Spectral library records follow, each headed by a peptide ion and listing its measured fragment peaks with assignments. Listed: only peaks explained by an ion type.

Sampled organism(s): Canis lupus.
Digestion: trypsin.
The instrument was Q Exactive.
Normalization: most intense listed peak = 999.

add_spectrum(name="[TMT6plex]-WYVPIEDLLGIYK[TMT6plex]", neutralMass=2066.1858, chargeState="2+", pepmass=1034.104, mzs=[136.0757, 159.0924, 183.1495, 199.1813, 211.1446, 227.1752, 230.1706, 340.1869, 376.2760, 388.2553, 416.2500, 455.2148, 539.3400, 551.3231, 568.3001, 579.3137, 650.3849, 652.4248, 678.3824, 709.4473, 822.5367, 935.6152, 1050.6440, 1132.5857, 1179.6863, 1389.8230, 1488.8872, 1651.9543], intensities=[251, 66, 117, 46, 63, 51, 999, 194, 407, 180, 538, 177, 362, 154, 63, 885, 154, 63, 719, 273, 104, 132, 47, 99, 51, 486, 65, 51], annotation=["immonium Y", "immonium W", "internal PI-CO", "internal LL-CO", "internal PI", "internal LL", "cleaved tag", "internal PIE", "y1+", "a1+", "b1+", "internal PIED", "y2+", "a2+", "internal PIEDL", "b2+", "a3+", "y3+", "b3+", "y4+", "y5+", "y6+", "y7+", "b7+", "y8+", "y10+", "y11+", "y12+"])
Estimated confidence: 99%

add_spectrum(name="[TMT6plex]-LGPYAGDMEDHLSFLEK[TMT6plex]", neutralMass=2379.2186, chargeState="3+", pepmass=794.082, mzs=[102.0549, 104.0527, 110.0712, 120.0807, 136.0758, 155.0816, 223.1556, 225.0984, 230.1703, 244.0936, 251.1504, 253.0933, 315.2596, 343.2544, 376.1182, 376.2757, 400.2752, 505.3186, 551.8259, 618.4025, 632.3993, 660.3917, 708.3265, 731.4291, 764.8694, 788.0795, 799.3815, 808.3815, 834.4912, 852.5035, 872.9177, 903.4775, 965.5876, 1019.4890, 1034.5264, 1102.6528, 1163.5638, 1278.5873], intensities=[19, 83, 999, 57, 58, 19, 42, 79, 458, 21, 55, 62, 58, 103, 18, 272, 68, 160, 34, 145, 23, 88, 166, 64, 41, 34, 50, 42, 23, 380, 19, 210, 133, 20, 43, 18, 54, 278], annotation=["immonium E", "immonium M", "immonium H", "immonium F", "immonium Y", "internal GP", "internal HL-CO", "internal DH-CO", "cleaved tag", "internal AGD", "internal HL", "internal DH", "a1+", "b1+", "internal DME", "y1+", "b2+", "y2+", "y7++", "y3+", "a4+", "b4+", "b11++", "b5+", "b12++", "prec-H2O+++", "b13-H2O++", "b13++", "y5-H2O+", "y5+", "b14-H2O++", "b7+", "y6+", "y16++", "b8+", "y7+", "b9+", "b10+"])
Estimated confidence: 99%

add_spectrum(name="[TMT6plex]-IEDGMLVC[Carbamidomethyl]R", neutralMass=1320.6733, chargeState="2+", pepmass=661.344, mzs=[102.0548, 104.0527, 112.0867, 133.0428, 158.0923, 175.1188, 230.1702, 315.2596, 318.1230, 335.1491, 343.2543, 417.1894, 472.2978, 587.3254, 644.3472, 735.3636, 747.3904, 775.3852, 850.3868, 888.4692, 979.4341, 987.5385], intensities=[65, 64, 140, 208, 131, 748, 999, 151, 252, 56, 161, 59, 70, 290, 151, 521, 88, 329, 97, 234, 153, 104], annotation=["immonium E", "immonium M", "immonium R-NH3", "immonium C(cam)", "y1-NH3+", "y1+", "cleaved tag", "a1+", "y2-NH3+", "y2+", "b1+", "y3-NH3+", "b2+", "b3+", "b4+", "y6+", "a5+", "b5+", "y7+", "b6+", "y8+", "b7+"])
Estimated confidence: 99%